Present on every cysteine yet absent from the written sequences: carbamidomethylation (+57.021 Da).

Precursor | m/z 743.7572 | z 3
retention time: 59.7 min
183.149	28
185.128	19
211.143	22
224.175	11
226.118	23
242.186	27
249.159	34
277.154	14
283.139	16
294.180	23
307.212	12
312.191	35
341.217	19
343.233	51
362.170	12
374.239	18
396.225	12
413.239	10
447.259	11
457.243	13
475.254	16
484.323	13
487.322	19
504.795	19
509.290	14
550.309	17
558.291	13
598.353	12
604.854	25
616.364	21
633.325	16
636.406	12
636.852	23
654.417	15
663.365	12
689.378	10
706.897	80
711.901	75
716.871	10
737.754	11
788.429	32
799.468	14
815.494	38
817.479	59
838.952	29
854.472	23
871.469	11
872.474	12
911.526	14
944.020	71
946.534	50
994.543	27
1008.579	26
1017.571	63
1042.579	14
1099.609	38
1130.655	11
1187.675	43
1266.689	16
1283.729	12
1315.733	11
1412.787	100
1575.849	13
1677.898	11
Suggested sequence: KLTPITYPQGLAMAKEIGAVK
Reliability: firm
Mods: none; Chemical formula: C102H173N25O28S; Cleavages seen: 14 of 20; Protein: Ras-related C3 botulinum toxin substrate 1 (Rac1, P63001); Position in protein: 133-153; Species: Mus musculus; Order not shown by the fragments: K1-L2, P4-I5, A14-K15, G18-K21
Fragment annotation:
1412.79 y14
706.90 y14 2+
944.02 y18 2+
1017.57 y10
817.48 b7
343.23 b3
946.53 y9
1187.68 y12
815.49 y8
1099.61 b10
312.19 internal-LTP
788.43 y15 2+
838.95 y16 2+
183.15 internal-PI-CO
242.19 b2
994.54 y19 2+
226.12 internal-PQ
294.18 internal-LTP-H2O
211.14 internal-PI
616.36 y6
185.13 internal-LA
341.22 internal-IGAV
487.32 y5
374.24 y4
550.31 b10 2+
475.25 internal-PITY
283.14 internal-PQG
654.42 b6
799.47 b7-H2O
1042.58 b9
509.29 y10 2+
1575.85 y15
598.35 y6-H2O
1283.73 b12
663.37 y19 3+
362.17 internal-TYP
396.23 internal-PQGL
636.41 b6-H2O
1130.66 y11
737.75 precursor-H2O 3+
224.18 b2-H2O
1315.73 y13
413.24 internal-TPIT

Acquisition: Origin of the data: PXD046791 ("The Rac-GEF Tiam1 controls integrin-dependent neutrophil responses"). organism=Mus musculus. The sample: material: neutrophils; treatment: fMLP; bait GST-Rac1-G15A; extract: GST-Rac1-G15A pull-down, high-pH reversed-phase fractions. The digesting enzyme was trypsin. For these measurements the instrument was Orbitrap Fusion Lumos and fragmentation was done by HCD.